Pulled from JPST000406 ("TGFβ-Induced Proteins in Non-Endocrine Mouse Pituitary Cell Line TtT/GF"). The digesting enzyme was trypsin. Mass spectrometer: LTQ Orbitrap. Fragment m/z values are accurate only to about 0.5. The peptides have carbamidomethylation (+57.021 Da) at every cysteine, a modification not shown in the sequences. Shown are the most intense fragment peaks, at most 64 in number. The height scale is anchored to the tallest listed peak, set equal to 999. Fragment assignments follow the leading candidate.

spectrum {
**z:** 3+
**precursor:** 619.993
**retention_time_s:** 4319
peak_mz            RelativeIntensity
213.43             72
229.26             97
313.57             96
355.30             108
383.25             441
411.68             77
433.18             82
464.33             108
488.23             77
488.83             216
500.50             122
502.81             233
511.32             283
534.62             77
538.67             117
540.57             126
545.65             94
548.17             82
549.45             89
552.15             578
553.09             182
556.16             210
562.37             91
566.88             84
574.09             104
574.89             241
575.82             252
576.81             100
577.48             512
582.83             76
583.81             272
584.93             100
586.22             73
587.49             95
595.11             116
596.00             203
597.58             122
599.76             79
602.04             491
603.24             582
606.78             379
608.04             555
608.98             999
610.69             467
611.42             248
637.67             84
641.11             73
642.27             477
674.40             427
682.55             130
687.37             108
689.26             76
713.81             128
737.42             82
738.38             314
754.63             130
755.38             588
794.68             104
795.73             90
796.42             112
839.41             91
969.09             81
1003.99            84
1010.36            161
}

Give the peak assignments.
383.25 = y3, 502.81 = b9++, 511.32 = y4, 549.45 = y9++, 552.15 = b10++, 599.76 = b11-H2O++, 608.98 = b11++, 642.27 = y5, 674.40 = b12++, 737.42 = y6-H2O, 738.38 = b13++, 755.38 = y6, 839.41 = b15++

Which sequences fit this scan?
HPNIVSLQDVLMQDSR(+6) - almost certain